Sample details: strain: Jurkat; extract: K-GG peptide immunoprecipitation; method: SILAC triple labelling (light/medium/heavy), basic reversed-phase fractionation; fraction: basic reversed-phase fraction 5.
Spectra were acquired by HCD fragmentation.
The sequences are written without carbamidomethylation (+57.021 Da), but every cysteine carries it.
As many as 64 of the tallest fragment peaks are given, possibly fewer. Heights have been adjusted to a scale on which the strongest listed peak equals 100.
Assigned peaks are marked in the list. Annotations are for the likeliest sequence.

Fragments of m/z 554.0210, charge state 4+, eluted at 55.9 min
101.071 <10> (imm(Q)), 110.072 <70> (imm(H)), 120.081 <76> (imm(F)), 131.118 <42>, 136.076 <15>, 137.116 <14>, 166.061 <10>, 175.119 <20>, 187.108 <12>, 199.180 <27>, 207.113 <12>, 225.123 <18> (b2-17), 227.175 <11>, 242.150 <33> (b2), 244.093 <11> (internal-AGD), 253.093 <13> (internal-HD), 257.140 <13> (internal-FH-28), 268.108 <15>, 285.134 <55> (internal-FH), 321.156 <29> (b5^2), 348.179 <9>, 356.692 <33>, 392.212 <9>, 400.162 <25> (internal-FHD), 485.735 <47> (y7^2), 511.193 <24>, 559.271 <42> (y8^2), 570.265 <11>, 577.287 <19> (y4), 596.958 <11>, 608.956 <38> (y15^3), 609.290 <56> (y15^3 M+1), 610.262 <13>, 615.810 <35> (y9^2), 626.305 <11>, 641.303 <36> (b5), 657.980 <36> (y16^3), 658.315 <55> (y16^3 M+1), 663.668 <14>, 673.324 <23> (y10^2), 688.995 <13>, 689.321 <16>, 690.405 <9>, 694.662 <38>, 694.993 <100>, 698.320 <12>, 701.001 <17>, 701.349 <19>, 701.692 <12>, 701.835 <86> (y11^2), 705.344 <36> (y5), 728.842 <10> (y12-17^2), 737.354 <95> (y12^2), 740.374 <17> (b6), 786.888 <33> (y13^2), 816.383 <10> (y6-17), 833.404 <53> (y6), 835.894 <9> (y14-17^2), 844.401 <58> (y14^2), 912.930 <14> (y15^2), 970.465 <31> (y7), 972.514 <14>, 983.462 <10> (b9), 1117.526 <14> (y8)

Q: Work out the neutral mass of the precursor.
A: In daltons, 2212.055, from (m/z − 1.00728) × 4.

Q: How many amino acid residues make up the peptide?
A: Length: 18 residues.

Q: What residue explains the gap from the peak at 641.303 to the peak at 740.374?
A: The distance between the peaks is 99.071, which fits the residue mass of valine (V), 99.068.

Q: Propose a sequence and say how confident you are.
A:
- LQFHDVAGDIFHQQCKRN [99%]